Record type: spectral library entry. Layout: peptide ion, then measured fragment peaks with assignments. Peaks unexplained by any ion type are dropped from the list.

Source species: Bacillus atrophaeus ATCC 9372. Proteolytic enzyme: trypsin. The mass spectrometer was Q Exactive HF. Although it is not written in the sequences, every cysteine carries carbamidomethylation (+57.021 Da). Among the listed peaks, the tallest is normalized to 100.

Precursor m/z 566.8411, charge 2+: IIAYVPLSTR
86.0968 [100.0] (immonium L/I)
136.0759 [14.9] (immonium Y)
175.1183 [9.5] (y1)
197.1274 [4.6] (internal VP)
199.1801 [61.7] (a2)
201.1231 [6.0] (internal LS)
211.1434 [3.3] (internal PL)
227.1751 [32.4] (b2)
235.1078 [5.6] (internal AY)
287.1729 [4.1] (y5^2+)
298.2115 [14.2] (b3)
334.1773 [4.3] (internal AYV)
348.1920 [4.2] (internal IAY)
556.3123 [8.2] (y5-NH3)
573.3344 [52.2] (y5)
672.4049 [16.4] (y6)
835.4675 [21.3] (y7)
906.5028 [73.4] (y8)
1019.5761 [3.0] (y9)
P(correct): 99%

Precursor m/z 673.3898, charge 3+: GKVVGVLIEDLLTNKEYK
147.1127 [20.3] (y1)
157.0966 [7.3] (internal VG)
169.0966 [11.6] (b2-NH3)
171.1484 [11.8] (internal VV-CO)
186.1234 [100.0] (b2)
199.1441 [8.9] (internal VV)
199.1792 [14.8] (internal LI-CO)
227.1749 [9.3] (internal LI)
256.1654 [48.6] (internal VVG)
267.1811 [46.3] (b3-H2O)
270.1806 [28.2] (internal GVL)
285.1916 [56.9] (b3)
310.1761 [38.2] (y2)
327.2380 [14.3] (internal KVV)
355.2308 [18.8] (internal VVGV)
356.2651 [11.4] (a4)
358.1601 [9.9] (internal IED)
369.2495 [22.8] (internal VGVL)
383.2635 [7.5] (internal GVLI)
384.2609 [25.9] (b4)
421.2058 [8.6] (y3-H2O)
439.2177 [9.4] (y3)
471.2431 [11.3] (internal LIED)
473.2352 [9.6] (internal TNKE)
504.7881 [8.1] (y8^2+)
540.3504 [18.1] (b6)
567.3123 [13.1] (y4)
626.8207 [7.2] (y10^2+)
627.3269 [10.8] (y10^2+ 13C)
653.4335 [25.8] (b7)
681.3546 [24.3] (y5)
683.3602 [12.8] (y11^2+)
739.9095 [15.6] (y12^2+)
766.5104 [10.5] (b8)
782.4035 [69.8] (y6)
789.4390 [7.3] (y13^2+)
817.9544 [36.1] (y14^2+)
818.4518 [42.7] (y14^2+ 13C)
867.4866 [39.9] (y15^2+)
895.4833 [46.2] (y7)
917.0188 [23.5] (y16^2+)
1008.5723 [23.8] (y8)
1010.5872 [28.9] (b10)
1252.6410 [62.5] (y10)
1365.7222 [29.6] (y11)
1478.8031 [23.3] (y12)
P(correct): 99%

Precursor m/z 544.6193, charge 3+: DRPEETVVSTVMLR
173.1288 [6.0] (internal TV-CO)
175.1187 [15.1] (y1)
201.1225 [6.0] (internal TV)
270.1462 [4.9] (internal VST-H2O)
271.1765 [4.2] (y2-NH3)
272.1342 [4.4] (b2)
288.1540 [3.3] (internal VST)
288.2014 [4.3] (y2)
355.6587 [11.9] (b6-H2O^2+)
364.6623 [7.3] (b6^2+)
402.2168 [4.9] (y3-NH3)
405.1927 [10.2] (b7-H2O^2+)
419.2436 [26.7] (y3)
498.2296 [7.4] (b4)
518.3118 [30.9] (y4)
619.3575 [32.6] (y5)
627.2740 [20.1] (b5)
700.3239 [6.8] (a6)
706.3911 [100.0] (y6)
710.3096 [43.8] (b6-H2O)
728.3198 [61.6] (b6)
787.4481 [3.8] (y7-H2O)
799.3922 [20.9] (a7)
805.4597 [51.2] (y7)
809.3690 [3.9] (b7-H2O)
827.3875 [74.6] (b7)
898.4553 [3.2] (a8)
904.5175 [3.5] (y8)
926.4553 [11.6] (b8)
995.4661 [3.4] (b9-H2O)
996.4752 [3.7] (b9-H2O 13C)
1096.5160 [2.8] (b10-H2O)
P(correct): 99%

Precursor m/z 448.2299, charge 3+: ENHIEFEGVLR
102.0550 [32.8] (a1)
110.0713 [15.3] (immonium H)
120.0807 [91.7] (immonium F)
158.0919 [7.3] (y1-NH3)
175.1185 [44.2] (y1)
249.1233 [4.4] (internal EF-CO)
251.1506 [4.6] (internal HI)
252.1089 [20.1] (internal NH)
271.1749 [10.4] (y2-NH3)
277.1169 [5.2] (internal EF)
288.2022 [30.8] (y2)
363.1387 [25.7] (b3-H2O)
365.1900 [9.4] (internal NHI)
381.1521 [25.7] (b3)
387.2690 [8.5] (y3)
444.2920 [100.0] (y4)
476.2239 [23.5] (b4-H2O)
494.2329 [10.5] (b4)
555.3227 [21.5] (y5-H2O)
573.3332 [24.4] (y5)
605.2626 [32.0] (b5-H2O)
623.2766 [21.4] (b5)
720.4003 [7.8] (y6)
752.3325 [9.5] (b6-H2O)
P(correct): 99%

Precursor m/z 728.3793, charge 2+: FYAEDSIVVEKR
120.0805 [35.4] (immonium F)
136.0752 [50.3] (immonium Y)
175.1187 [16.8] (y1)
201.0871 [7.9] (internal AE)
235.1072 [6.5] (internal YA)
283.1432 [100.0] (a2)
303.2134 [22.4] (y2)
311.1378 [54.0] (b2)
316.1127 [4.6] (internal AED)
382.1734 [15.3] (b3)
403.1450 [3.8] (internal AEDS)
432.2531 [9.9] (y3)
531.3234 [15.1] (y4)
573.3096 [16.4] (y10^2+)
630.3926 [37.4] (y5)
654.8441 [14.8] (y11^2+)
743.4739 [17.4] (y6)
830.5081 [34.1] (y7)
945.5330 [43.9] (y8)
1074.5787 [36.5] (y9)
1127.5990 [3.8] (y10-H2O)
1145.6143 [94.7] (y10)
P(correct): 99%